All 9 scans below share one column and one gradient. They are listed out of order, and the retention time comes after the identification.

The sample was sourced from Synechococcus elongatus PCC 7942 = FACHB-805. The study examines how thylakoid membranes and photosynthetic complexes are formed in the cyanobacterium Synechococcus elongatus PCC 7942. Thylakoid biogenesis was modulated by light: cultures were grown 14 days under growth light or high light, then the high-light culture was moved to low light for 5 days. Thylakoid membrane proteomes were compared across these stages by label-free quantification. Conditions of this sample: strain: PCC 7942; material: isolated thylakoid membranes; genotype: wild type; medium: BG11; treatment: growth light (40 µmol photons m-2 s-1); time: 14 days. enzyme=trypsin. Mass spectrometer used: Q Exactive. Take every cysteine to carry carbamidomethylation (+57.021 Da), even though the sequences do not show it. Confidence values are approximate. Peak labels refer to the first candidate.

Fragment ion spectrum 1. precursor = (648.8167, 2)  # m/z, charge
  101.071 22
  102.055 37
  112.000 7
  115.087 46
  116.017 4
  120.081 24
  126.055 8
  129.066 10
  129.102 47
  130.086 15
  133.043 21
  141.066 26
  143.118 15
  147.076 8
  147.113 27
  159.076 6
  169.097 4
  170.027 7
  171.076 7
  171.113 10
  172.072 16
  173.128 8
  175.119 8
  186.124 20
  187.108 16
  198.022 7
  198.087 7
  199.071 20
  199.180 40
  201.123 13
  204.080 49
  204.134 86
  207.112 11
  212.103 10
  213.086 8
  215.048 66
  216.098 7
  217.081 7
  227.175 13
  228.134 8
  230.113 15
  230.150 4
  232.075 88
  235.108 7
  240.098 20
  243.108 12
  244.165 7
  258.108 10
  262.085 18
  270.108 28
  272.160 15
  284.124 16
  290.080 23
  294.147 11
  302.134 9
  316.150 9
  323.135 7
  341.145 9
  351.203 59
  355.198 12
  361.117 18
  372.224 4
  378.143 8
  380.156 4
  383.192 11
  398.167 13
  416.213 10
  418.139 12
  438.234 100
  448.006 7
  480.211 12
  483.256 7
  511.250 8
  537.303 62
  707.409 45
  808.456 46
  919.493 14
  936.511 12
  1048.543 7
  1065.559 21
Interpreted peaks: 101.07 is Q immonium, 102.06 is E immonium, 120.08 is F immonium, 129.10 is y1-H2O, 130.09 is y1-NH3, 133.04 is C(cam) immonium, 141.07 is internal-TG-H2O, 143.12 is internal-GI-CO, 147.11 is y1, 159.08 is internal-TG, 171.11 is internal-GI, 186.12 is y2-H2O, 187.11 is y2-NH3, 204.08 is a2, 204.13 is y2, 207.11 is internal-SF-CO, 212.10 is internal-QT-H2O, 230.11 is internal-QT, 232.08 is b2, 235.11 is internal-SF, 240.10 is internal-EQ-H2O, 258.11 is internal-EQ, 262.09 is internal-CE-CO, 272.16 is internal-TGI, 290.08 is internal-CE, 351.20 is y3, 361.12 is b3, 418.14 is internal-CEQ, 438.23 is y4, 537.30 is y5, 707.41 is y7, 808.46 is y8, 919.49 is y9-NH3, 936.51 is y9, 1065.56 is y10
Proposed peptide: ACEQTGIVSFGK
ID confidence: 99%
RT: 39.6 min

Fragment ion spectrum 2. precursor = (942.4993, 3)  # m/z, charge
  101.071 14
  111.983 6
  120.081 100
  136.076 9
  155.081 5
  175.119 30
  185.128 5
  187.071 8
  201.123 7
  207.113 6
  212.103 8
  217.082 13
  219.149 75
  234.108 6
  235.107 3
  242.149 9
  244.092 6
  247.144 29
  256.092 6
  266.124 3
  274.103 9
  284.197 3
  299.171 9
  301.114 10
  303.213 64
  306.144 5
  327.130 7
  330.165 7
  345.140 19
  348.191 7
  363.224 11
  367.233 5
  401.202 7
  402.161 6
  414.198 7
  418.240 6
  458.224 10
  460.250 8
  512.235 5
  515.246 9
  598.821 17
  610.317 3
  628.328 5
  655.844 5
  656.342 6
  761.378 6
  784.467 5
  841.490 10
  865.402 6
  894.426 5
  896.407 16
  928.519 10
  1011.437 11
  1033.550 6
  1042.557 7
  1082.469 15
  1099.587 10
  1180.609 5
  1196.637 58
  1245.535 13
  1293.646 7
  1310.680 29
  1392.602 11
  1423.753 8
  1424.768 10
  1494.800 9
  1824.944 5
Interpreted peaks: 101.07 is Q immonium, 120.08 is F immonium, 155.08 is internal-PG, 175.12 is y1, 185.13 is internal-IA, 201.12 is internal-VT, 212.10 is internal-NP, 217.08 is internal-TD, 219.15 is a2, 242.15 is internal-IQ, 244.09 is internal-DQ, 247.14 is b2, 284.20 is internal-GLI, 299.17 is internal-QGL, 301.11 is internal-DQG, 303.21 is y2, 327.13 is internal-TDQ-H2O, 330.17 is internal-TDI, 345.14 is internal-TDQ, 348.19 is b3, 367.23 is internal-GPVL, 401.20 is internal-TDIA, 402.16 is internal-TDQG, 414.20 is internal-DQGL, 418.24 is y3, 458.22 is internal-IQTD, 598.82 is y12++, 655.84 is y13++, 656.34 is y13++ isotope, 761.38 is b7, 784.47 is y7, 841.49 is y8, 928.52 is y9, 1042.56 is y10, 1099.59 is y11, 1196.64 is y12, 1293.65 is y13-NH3, 1310.68 is y13, 1423.75 is y14, 1424.77 is y14 isotope, 1494.80 is y15
Proposed peptide: FVTDQGLIQTDIAINPGNSGGPVLDKR
ID confidence: 99%
RT: 57.6 min

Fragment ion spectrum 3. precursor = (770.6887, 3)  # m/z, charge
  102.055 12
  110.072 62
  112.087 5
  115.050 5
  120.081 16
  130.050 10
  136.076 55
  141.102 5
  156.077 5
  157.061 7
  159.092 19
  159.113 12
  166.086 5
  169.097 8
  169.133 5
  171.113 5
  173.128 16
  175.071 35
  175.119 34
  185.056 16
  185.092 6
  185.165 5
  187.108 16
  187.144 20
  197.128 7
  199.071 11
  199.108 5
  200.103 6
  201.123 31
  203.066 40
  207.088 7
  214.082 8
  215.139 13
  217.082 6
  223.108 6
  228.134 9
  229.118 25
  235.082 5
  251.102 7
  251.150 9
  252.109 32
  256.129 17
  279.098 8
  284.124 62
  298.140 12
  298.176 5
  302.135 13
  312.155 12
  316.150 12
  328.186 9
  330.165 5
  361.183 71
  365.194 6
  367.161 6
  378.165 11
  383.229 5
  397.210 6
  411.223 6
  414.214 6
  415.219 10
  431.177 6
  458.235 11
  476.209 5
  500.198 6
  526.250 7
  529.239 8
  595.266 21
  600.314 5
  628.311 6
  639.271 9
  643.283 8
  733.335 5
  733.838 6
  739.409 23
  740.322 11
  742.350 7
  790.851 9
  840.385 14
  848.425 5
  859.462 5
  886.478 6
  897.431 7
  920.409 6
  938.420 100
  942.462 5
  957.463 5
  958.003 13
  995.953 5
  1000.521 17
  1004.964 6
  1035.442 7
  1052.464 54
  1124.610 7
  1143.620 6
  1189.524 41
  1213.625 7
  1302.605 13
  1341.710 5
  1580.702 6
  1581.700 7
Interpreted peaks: 102.06 is E immonium, 110.07 is H immonium, 112.09 is R-NH3 immonium, 136.08 is Y immonium, 159.11 is internal-SV-CO, 169.10 is internal-SV-H2O, 171.11 is internal-PT-CO, 173.13 is internal-SL-CO, 175.07 is a2, 175.12 is y1, 185.06 is b2-H2O, 187.11 is internal-SV, 199.07 is internal-ES-H2O, 199.11 is internal-PT, 201.12 is internal-SL, 203.07 is b2, 217.08 is internal-ES, 229.12 is internal-VE, 251.10 is internal-DY-CO, 251.15 is internal-LH, 252.11 is internal-HN, 279.10 is internal-DY, 284.12 is b3-H2O, 298.14 is internal-SVE-H2O, 302.14 is b3, 312.16 is internal-ESL-H2O, 316.15 is internal-SVE, 328.19 is internal-LVD, 330.17 is internal-ESL, 361.18 is y3, 365.19 is internal-LHN, 378.17 is internal-VDY, 414.21 is internal-YLH, 415.22 is internal-SLVD, 431.18 is b4, 476.21 is y4, 500.20 is b5-H2O, 529.24 is internal-DYLH, 595.27 is y10++, 639.27 is y5, 733.34 is y12++, 733.84 is y12++ isotope, 740.32 is y6, 790.85 is y13++, 840.39 is y14++, 920.41 is y8-H2O, 938.42 is y8, 995.95 is y17-H2O++, 1004.96 is y17++, 1035.44 is y9-NH3, 1052.46 is y9, 1189.52 is y10, 1302.61 is y11, 1580.70 is y13, 1581.70 is y13 isotope
Proposed peptide: DSVESLVDYLHNPTTYDGER
ID confidence: 99%
RT: 62.6 min

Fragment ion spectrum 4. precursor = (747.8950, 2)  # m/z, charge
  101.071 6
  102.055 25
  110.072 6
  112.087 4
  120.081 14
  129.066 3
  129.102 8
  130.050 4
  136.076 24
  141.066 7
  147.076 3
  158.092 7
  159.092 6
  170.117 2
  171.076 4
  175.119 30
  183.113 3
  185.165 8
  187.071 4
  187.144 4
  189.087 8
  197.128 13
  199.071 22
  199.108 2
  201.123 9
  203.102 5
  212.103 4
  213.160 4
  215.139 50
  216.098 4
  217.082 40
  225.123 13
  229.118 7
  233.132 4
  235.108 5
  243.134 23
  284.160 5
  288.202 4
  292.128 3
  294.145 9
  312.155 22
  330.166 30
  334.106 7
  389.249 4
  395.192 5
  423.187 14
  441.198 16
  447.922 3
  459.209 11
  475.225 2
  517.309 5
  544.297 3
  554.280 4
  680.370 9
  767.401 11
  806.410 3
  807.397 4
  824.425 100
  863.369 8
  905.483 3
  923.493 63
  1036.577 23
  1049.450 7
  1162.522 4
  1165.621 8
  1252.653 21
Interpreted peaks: 101.07 is Q immonium, 102.06 is a1, 112.09 is R-NH3 immonium, 136.08 is Y immonium, 158.09 is y1-NH3, 175.12 is y1, 183.11 is internal-LS-H2O, 185.17 is internal-LV-CO, 189.09 is internal-SE-CO, 199.07 is internal-SE-H2O, 201.12 is internal-LS, 213.16 is internal-LV, 215.14 is a2, 217.08 is internal-SE, 225.12 is b2-H2O, 243.13 is b2, 288.20 is y2, 292.13 is internal-YQ, 312.16 is b3-H2O, 330.17 is b3, 389.25 is y3, 441.20 is b4-H2O, 459.21 is b4, 517.31 is y4, 554.28 is b5-H2O, 680.37 is y5, 767.40 is y6, 806.41 is y7-H2O, 807.40 is y7-NH3, 824.43 is y7, 905.48 is y8-H2O, 923.49 is y8, 1036.58 is y9, 1165.62 is y10, 1252.65 is y11
Proposed peptide: ELSELVGSYQTLR
ID confidence: 99%
RT: 53.3 min

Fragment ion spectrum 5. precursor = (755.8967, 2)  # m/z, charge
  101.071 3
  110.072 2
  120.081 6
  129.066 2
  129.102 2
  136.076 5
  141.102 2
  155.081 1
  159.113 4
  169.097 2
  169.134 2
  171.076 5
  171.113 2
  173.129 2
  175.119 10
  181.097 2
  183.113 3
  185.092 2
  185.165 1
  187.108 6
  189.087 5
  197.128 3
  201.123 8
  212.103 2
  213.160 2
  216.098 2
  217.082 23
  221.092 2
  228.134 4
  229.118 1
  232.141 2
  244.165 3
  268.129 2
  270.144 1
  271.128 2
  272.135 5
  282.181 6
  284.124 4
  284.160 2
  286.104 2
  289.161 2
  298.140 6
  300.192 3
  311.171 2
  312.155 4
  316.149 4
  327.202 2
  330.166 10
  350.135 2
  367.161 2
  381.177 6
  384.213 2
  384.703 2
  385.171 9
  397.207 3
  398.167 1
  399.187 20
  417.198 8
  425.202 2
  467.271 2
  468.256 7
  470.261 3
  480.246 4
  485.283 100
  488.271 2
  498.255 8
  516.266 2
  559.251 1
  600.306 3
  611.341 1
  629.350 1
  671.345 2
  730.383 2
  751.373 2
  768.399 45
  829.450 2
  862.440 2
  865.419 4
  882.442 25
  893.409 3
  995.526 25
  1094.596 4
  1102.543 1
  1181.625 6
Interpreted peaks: 141.10 is internal-PA-CO, 159.11 is internal-SV-CO, 169.10 is internal-PA, 169.13 is internal-PV-CO, 173.13 is internal-LS-CO, 175.12 is y1, 183.11 is internal-LS-H2O, 185.17 is internal-VL-CO, 187.11 is internal-SV, 189.09 is a2, 197.13 is internal-PV, 201.12 is internal-LS, 212.10 is internal-NP, 213.16 is internal-VL, 217.08 is b2, 228.13 is internal-LN, 229.12 is internal-DL, 272.14 is y2-NH3, 282.18 is internal-LSV-H2O, 284.12 is internal-PAD, 289.16 is y2, 298.14 is internal-DLS-H2O, 300.19 is internal-LSV, 311.17 is internal-PVN, 312.16 is b3-H2O, 316.15 is internal-DLS, 327.20 is internal-VLN, 330.17 is b3, 381.18 is internal-PADP, 384.70 is y7++, 398.17 is internal-NPAD, 399.19 is b4-H2O, 417.20 is b4, 467.27 is y4-H2O, 468.26 is y4-NH3, 480.25 is internal-PADPV, 485.28 is y4, 488.27 is a5, 498.26 is b5-H2O, 516.27 is b5, 600.31 is y5, 611.34 is b6-H2O, 629.35 is b6, 671.35 is y6, 751.37 is y7-NH3, 768.40 is y7, 865.42 is y8-NH3, 882.44 is y8, 995.53 is y9, 1094.60 is y10, 1181.63 is y11
Proposed peptide: TDLSVLNPADPVNR
ID confidence: 99%
RT: 50.5 min

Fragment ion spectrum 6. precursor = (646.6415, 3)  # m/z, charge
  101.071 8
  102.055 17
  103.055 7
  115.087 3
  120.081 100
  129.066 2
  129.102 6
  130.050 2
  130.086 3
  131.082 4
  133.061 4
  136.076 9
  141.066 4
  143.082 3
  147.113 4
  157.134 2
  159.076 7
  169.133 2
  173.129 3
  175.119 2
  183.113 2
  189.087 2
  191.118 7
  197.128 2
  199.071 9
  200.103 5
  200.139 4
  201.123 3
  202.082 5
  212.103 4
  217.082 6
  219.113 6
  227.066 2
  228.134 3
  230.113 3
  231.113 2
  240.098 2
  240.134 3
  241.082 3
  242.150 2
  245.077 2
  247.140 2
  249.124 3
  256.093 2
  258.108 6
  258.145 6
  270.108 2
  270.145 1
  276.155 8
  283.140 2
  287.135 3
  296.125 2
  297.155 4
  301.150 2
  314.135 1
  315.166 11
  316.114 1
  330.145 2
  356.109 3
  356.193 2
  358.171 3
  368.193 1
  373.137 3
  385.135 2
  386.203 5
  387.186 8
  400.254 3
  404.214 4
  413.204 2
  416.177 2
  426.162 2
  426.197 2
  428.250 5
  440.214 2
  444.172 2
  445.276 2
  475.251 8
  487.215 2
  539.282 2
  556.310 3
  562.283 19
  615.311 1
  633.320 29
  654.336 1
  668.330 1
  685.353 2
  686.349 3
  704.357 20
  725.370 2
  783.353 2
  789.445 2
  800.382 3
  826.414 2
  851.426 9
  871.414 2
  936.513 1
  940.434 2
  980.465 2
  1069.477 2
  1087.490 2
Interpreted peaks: 101.07 is Q immonium, 102.06 is E immonium, 115.09 is internal-AA-CO, 120.08 is F immonium, 129.10 is y1-H2O, 130.09 is y1-NH3, 131.08 is internal-AS-CO, 141.07 is internal-AS-H2O, 143.08 is internal-AA, 147.11 is y1, 159.08 is internal-AS, 173.13 is a2, 183.11 is b2-H2O, 189.09 is internal-SE-CO, 191.12 is internal-FA-CO, 199.07 is internal-SE-H2O, 200.10 is internal-AQ, 200.14 is internal-NL-CO, 201.12 is b2, 202.08 is internal-SN, 212.10 is internal-AAS-H2O, 217.08 is internal-SE, 219.11 is internal-FA, 227.07 is internal-ED-H2O, 228.13 is internal-NL, 230.11 is internal-AAS, 240.10 is internal-QE-H2O, 242.15 is internal-LQ, 245.08 is internal-ED, 258.11 is internal-QE, 258.15 is y2-H2O, 276.16 is y2, 287.14 is internal-SAQ, 297.16 is b3-H2O, 301.15 is internal-AASA, 315.17 is b3, 316.11 is internal-EDA, 356.19 is internal-NLQ, 358.17 is internal-ASAQ, 373.14 is internal-QED, 386.20 is y3-H2O, 387.19 is y3-NH3, 400.25 is a4, 404.21 is y3, 416.18 is internal-SAQE, 428.25 is b4, 444.17 is internal-QEDA, 475.25 is y4, 539.28 is b5-NH3, 556.31 is b5, 562.28 is y5, 615.31 is y6-H2O, 633.32 is y6, 668.33 is b6-NH3, 685.35 is b6, 686.35 is y7-H2O, 704.36 is y7, 783.35 is b7-NH3, 800.38 is b7, 851.43 is y8, 871.41 is b8, 940.43 is b9-H2O, 980.47 is y9, 1069.48 is b10-H2O, 1087.49 is b10
Proposed peptide: LSNLQEDASEFAASAQEK
ID confidence: 99%
RT: 51.6 min

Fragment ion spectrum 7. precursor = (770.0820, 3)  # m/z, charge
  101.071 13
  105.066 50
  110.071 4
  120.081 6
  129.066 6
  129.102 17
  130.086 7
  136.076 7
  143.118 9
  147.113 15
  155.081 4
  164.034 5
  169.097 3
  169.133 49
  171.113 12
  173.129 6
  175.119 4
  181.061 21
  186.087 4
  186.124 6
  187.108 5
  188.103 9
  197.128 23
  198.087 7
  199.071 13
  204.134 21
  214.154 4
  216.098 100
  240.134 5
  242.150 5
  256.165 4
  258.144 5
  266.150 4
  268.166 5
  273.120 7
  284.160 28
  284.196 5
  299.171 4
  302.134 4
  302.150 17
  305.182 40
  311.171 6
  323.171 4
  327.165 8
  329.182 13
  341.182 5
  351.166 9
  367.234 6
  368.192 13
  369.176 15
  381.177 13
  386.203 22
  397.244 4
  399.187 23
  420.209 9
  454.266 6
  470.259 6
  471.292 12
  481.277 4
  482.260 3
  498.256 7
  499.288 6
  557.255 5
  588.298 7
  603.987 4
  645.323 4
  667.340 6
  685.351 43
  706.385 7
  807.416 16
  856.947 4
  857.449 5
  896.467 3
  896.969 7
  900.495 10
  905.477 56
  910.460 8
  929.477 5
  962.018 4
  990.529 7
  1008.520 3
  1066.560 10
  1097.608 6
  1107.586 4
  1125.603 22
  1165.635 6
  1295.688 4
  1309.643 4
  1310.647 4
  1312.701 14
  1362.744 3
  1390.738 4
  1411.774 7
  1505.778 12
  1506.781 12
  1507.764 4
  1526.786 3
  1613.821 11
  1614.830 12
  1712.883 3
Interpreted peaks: 101.07 is Q immonium, 120.08 is F immonium, 129.10 is y1-H2O, 130.09 is y1-NH3, 143.12 is internal-LG-CO, 147.11 is y1, 169.10 is internal-PA, 169.13 is internal-PV-CO, 171.11 is internal-LG, 186.12 is y2-H2O, 187.11 is y2-NH3, 188.10 is a2, 197.13 is internal-PV, 198.09 is b2-H2O, 199.07 is b2-NH3, 204.13 is y2, 214.15 is internal-QL-CO, 216.10 is b2, 242.15 is internal-QL, 266.15 is internal-PPA, 268.17 is internal-GLP, 284.16 is internal-PVS, 284.20 is internal-LGL, 299.17 is internal-QLG, 302.13 is internal-VSD, 305.18 is y3, 311.17 is b3-H2O, 323.17 is internal-PQP, 329.18 is b3, 367.23 is internal-GLPV, 368.19 is b4-H2O, 369.18 is b4-NH3, 381.18 is internal-PPAD, 386.20 is b4, 397.24 is internal-LPVS, 399.19 is internal-PVSD, 420.21 is y4, 471.29 is a5, 481.28 is b5-H2O, 482.26 is b5-NH3, 498.26 is internal-PVSDV, 499.29 is b5, 588.30 is y6, 645.32 is internal-PVSDVF, 667.34 is y7-H2O, 685.35 is y7, 706.39 is y13++, 807.42 is y15++, 856.95 is y16++, 857.45 is y16++ isotope, 896.47 is y17-H2O++, 896.97 is y17-NH3++, 900.50 is b17-H2O++, 905.48 is y17++, 910.46 is y9, 962.02 is y18++, 990.53 is y19++, 1066.56 is y10, 1125.60 is b11-H2O, 1165.64 is y11, 1312.70 is y12, 1411.77 is y13, 1526.79 is y14, 1613.82 is y15, 1614.83 is y15 isotope, 1712.88 is y16
Proposed peptide: SQLGLPVSDVFVRPQPPADTGK
ID confidence: 99%
RT: 55.1 min

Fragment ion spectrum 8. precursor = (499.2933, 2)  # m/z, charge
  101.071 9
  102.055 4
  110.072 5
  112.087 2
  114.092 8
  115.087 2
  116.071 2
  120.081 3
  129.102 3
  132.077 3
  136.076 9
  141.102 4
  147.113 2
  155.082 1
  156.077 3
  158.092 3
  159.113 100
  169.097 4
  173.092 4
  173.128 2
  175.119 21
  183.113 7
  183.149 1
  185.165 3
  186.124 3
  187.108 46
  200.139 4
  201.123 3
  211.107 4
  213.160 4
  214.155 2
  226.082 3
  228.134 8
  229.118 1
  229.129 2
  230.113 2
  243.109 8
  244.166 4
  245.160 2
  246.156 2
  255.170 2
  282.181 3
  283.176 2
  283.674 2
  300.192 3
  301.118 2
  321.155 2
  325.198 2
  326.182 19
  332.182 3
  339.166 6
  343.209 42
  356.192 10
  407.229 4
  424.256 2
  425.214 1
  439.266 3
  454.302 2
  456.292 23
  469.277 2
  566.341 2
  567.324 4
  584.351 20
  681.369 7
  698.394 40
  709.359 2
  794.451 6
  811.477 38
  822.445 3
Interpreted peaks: 101.07 is Q immonium, 112.09 is R-NH3 immonium, 158.09 is y1-NH3, 159.11 is a2, 169.10 is b2-H2O, 175.12 is y1, 185.17 is internal-VL-CO, 187.11 is b2, 200.14 is internal-LN-CO, 213.16 is internal-VL, 228.13 is internal-LN, 229.13 is y2-NH3, 243.11 is internal-NQ, 246.16 is y2, 282.18 is b3-H2O, 300.19 is b3, 325.20 is y3-H2O, 326.18 is y3-NH3, 343.21 is y3, 356.19 is internal-LNQ, 439.27 is y4-NH3, 456.29 is y4, 469.28 is internal-LNQL, 567.32 is y5-NH3, 584.35 is y5, 681.37 is y6-NH3, 698.39 is y6, 794.45 is y7-NH3, 811.48 is y7
Proposed peptide: SVLNQLPAR
ID confidence: 99%
RT: 38.0 min

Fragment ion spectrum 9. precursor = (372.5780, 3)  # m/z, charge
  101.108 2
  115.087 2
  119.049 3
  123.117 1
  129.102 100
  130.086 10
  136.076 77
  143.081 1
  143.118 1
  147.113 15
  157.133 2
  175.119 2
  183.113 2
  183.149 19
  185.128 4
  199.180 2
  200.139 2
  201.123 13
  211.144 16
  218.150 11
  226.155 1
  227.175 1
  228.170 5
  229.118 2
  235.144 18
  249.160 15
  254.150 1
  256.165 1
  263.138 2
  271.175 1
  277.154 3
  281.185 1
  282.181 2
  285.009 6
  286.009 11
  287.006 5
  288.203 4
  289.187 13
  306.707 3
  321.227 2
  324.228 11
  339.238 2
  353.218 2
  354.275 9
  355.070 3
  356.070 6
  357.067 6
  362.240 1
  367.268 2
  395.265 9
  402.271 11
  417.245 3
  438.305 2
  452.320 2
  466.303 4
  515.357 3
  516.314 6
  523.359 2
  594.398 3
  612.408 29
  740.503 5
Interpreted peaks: 101.11 is K immonium, 115.09 is internal-AA-CO, 129.10 is y1-H2O, 130.09 is y1-NH3, 136.08 is Y immonium, 143.08 is internal-AA, 147.11 is y1, 157.13 is internal-LA-CO, 183.15 is internal-PI-CO, 185.13 is internal-LA, 199.18 is internal-IL-CO, 200.14 is y2-H2O, 201.12 is y2-NH3, 211.14 is internal-PI, 218.15 is y2, 226.16 is internal-KP, 227.18 is internal-IL, 228.17 is internal-VK, 235.14 is internal-YV-CO, 249.16 is a2, 256.17 is internal-LAA, 263.14 is internal-YV, 271.18 is y3-H2O, 277.15 is b2, 289.19 is y3, 306.71 is y6++, 324.23 is internal-PIL, 339.24 is internal-KPI, 362.24 is y7-NH3++, 395.27 is internal-PILA, 402.27 is y4, 438.31 is internal-VKPI, 452.32 is internal-KPIL, 466.30 is internal-PILAA, 515.36 is y5, 612.41 is y6, 740.50 is y7
Proposed peptide: LYVKPILAAK
ID confidence: 99%
RT: 40.9 min